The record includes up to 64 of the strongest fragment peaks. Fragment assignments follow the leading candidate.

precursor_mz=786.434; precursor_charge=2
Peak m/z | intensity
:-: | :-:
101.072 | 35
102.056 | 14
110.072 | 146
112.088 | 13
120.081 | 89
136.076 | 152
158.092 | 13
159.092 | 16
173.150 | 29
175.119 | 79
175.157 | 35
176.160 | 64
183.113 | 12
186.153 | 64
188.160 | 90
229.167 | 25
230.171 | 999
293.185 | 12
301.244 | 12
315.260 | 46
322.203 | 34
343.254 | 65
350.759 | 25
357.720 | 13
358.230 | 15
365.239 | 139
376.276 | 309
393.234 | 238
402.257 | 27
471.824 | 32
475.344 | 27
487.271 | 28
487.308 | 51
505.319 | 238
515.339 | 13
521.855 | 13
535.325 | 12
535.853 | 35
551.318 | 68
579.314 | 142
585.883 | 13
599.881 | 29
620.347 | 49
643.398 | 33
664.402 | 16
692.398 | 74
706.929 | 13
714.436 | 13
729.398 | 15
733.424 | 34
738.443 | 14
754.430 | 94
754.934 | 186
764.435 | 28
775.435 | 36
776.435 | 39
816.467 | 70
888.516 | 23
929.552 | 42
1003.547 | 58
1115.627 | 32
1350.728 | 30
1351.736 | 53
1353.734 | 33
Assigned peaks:
- y1, 376.276
- y2, 505.319
- y3, 620.347
- y4, 733.424
- b1, 393.234
- b2, 579.314
- b3, 692.398
- y2-18, 487.308
- y5-64, 816.467
- y6-64, 929.552
- y7-64, 1115.627
- b4-64, 775.435
- b5-64, 888.516
- b6-64, 1003.547
- a1, 365.239
- a2, 551.318
- a3, 664.402
- p-64^2, 754.430
- immonium E, 102.056
- immonium Y, 136.076
- immonium W, 159.092
- tag ion, 230.171
Potential peptides: {"(+229.16)-YWLM(+15.99)LDEK(+229.16)": "near certain"}
PTMs: a TMT 6/10/11-plex tag on the N-terminus, oxidation on M4 and a TMT 6/10/11-plex tag on K8
Calculated mass: 1570.8471 Da
Explained intensity: 64%
From protein: Prostaglandin E synthase 2 (Ptges2, Q8BWM0)
Protein's organism: Mus musculus
Order not fixed by the main ion series: none

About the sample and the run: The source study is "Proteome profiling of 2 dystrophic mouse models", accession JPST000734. Origin (species): Mus musculus. Sample details: strain: C57BL/6 background; material: tibialis anterior muscle; health: mixed: healthy and Duchenne muscular dystrophy models; time: 16 weeks of age; multiplexed genotypes: wild type, mdx, mdx52 (3 mice each); fraction: IEF fraction 49. Digestion was done with trypsin. Acquisition details: instrument Q Exactive, fragmentation HCD.